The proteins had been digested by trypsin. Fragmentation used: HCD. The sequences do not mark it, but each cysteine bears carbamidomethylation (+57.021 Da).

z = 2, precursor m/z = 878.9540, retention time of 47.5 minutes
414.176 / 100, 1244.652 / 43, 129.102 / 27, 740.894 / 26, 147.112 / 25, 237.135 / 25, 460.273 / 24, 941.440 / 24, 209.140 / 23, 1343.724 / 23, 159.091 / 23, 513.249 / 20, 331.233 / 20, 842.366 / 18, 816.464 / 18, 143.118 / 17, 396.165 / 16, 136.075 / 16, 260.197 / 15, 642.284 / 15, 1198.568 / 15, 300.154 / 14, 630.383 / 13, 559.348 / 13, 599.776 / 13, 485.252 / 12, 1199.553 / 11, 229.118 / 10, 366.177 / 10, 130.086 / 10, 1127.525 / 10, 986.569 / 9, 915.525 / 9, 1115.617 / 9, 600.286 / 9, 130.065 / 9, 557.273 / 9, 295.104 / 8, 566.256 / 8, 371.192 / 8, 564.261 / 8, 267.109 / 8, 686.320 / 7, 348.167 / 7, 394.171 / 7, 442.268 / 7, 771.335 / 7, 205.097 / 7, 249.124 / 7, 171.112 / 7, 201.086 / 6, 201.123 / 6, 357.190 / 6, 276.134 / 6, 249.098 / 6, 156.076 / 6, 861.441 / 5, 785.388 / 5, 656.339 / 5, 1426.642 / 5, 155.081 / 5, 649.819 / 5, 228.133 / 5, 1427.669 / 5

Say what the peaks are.
b3+: 414.176
y11+: 1244.652
y1-H2O+: 129.102
y13++: 740.894
y1+: 147.112
internal-HV: 237.135
y4+: 460.273
b8+: 941.440
internal-HV-CO: 209.140
y12+: 1343.724
imm W: 159.091
b4+: 513.249
y3+: 331.233
b7+: 842.366
y7+: 816.464
internal-AV-CO: 143.118
b3-H2O+: 396.165
y2+: 260.197
b5+: 642.284
b10+: 1198.568
internal-EAV: 300.154
y6+: 630.383
y5+: 559.348
b10++: 599.776
a4+: 485.252
internal-VE: 229.118
internal-EHV: 366.177
y1-NH3+: 130.086
b9+: 1127.525
y9+: 986.569
y8+: 915.525
y10+: 1115.617
internal-AVEA: 371.192
b9++: 564.261
internal-EH: 267.109
internal-EHV-H2O: 348.167
y4-H2O+: 442.268
b6+: 771.335
a2+: 249.124
internal-AV: 171.112
internal-EA: 201.086
internal-VE-CO: 201.123
internal-AVW: 357.190
internal-EH-H2O: 249.098
b12+: 1426.642

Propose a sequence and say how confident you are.
FEHVEEAVWAVEALK
Confidence in the match: 90%
Alternative assignments: -